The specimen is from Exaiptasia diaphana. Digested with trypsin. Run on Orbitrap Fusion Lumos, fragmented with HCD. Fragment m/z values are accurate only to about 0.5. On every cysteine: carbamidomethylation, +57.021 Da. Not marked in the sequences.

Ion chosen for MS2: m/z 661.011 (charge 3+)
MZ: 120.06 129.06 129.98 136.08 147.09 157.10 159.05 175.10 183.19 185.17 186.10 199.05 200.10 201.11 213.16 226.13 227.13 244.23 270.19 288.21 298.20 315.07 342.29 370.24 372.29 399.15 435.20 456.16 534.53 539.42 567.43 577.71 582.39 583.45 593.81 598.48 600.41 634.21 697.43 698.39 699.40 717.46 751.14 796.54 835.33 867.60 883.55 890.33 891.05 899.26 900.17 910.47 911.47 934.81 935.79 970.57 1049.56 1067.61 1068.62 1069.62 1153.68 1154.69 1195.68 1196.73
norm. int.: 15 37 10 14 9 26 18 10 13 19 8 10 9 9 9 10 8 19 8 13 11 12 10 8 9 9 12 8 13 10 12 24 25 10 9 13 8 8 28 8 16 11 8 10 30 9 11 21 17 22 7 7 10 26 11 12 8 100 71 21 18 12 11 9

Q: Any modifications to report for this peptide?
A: No.

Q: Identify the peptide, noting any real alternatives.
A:
1) LAQGETWKPSSVDFFLR | very high

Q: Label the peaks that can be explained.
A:
120.06 Imm-F
159.05 Imm-W
175.10 y1
185.17 b2
270.19 y2-H2O
288.21 y2
342.29 a4
370.24 b4
435.20 y3
534.53 y9^2+
582.39 y4
583.45 y4 isotope
598.48 y10^2+
600.41 b6
697.43 y5
698.39 y5 isotope
796.54 y6
883.55 y7
899.26 y15^2+
934.81 y16^2+
970.57 y8
1049.56 y9-H2O
1067.61 y9
1068.62 y9 isotope
1195.68 y10
1196.73 y10 isotope

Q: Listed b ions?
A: b2, b4 and b6.

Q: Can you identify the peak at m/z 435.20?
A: For m/z 435.20, the assignment is y3: the last 3 residues (FLR), charge 1+.

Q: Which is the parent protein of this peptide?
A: Uncharacterized protein (A0A913WVN1), residues 74 to 90.

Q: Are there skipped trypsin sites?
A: None were missed.